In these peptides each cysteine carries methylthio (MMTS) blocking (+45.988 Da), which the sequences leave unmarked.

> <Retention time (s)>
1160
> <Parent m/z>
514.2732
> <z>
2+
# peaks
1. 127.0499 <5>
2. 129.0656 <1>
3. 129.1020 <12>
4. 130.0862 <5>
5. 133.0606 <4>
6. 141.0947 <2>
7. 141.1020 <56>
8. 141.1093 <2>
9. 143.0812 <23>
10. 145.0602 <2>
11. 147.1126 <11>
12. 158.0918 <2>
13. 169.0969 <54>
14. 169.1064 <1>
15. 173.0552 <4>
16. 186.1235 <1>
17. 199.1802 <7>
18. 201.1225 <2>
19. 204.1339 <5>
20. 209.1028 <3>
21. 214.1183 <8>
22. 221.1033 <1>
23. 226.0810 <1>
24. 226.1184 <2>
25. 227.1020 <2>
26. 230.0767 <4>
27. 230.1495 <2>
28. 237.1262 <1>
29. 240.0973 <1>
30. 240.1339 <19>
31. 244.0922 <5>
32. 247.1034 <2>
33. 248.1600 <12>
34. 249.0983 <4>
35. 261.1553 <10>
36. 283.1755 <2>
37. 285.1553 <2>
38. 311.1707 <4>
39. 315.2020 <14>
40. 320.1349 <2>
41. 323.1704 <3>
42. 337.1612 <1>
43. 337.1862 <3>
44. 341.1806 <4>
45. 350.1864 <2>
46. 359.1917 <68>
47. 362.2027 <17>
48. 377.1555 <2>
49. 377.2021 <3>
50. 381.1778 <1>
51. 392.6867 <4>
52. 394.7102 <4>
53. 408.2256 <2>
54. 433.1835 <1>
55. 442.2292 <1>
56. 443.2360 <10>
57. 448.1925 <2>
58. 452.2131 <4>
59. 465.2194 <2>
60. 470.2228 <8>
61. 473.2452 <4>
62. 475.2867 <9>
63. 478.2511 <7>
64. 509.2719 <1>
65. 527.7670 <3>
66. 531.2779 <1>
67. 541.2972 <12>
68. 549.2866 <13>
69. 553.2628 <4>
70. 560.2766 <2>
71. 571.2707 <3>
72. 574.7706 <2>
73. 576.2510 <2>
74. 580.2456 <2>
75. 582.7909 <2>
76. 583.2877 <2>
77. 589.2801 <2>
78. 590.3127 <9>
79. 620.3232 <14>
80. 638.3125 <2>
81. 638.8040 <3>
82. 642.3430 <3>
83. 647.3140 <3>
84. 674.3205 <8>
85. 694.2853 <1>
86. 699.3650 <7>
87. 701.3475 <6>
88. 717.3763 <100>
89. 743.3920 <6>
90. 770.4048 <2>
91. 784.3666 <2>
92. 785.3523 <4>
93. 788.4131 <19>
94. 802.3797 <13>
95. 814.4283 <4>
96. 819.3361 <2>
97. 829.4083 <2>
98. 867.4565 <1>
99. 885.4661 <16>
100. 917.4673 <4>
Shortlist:
1) AAAATTPEPAK	99%
Chemical formula: C44H74N12O16
Theoretical neutral mass: 1026.5346 Da
Precursor mass error: -2.7 ppm
Matched intensity: 17%
Bonds covered: 7 of 10
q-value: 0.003
Observed mass: 1026.532 Da
Peptide ends: one end was not made by the enzyme
Residues the ladder does not order: P7-E8, P9-A10
Ions assigned: [(147.1126, "y1 +K"), (315.2020, "y3 +PA"), (541.2972, "y5 +PE"), (642.3430, "y6 +T"), (743.3920, "y7 +T"), (814.4283, "y8 +A"), (885.4661, "y9 +A"), (443.2360, "y9²⁺"), (143.0812, "b2 +AA"), (214.1183, "b3 +A"), (285.1553, "b4 +A"), (129.1020, "y1-H2O"), (130.0862, "y1-NH3"), (201.1225, "y2-NH3"), (867.4565, "y9-H2O"), (186.1235, "a3")]

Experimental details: organism=Marchantia polymorpha. The peptides come from proteins digested with trypsin. The peptide ions were fragmented by HCD; the mass spectrometer was Orbitrap Exploris 480.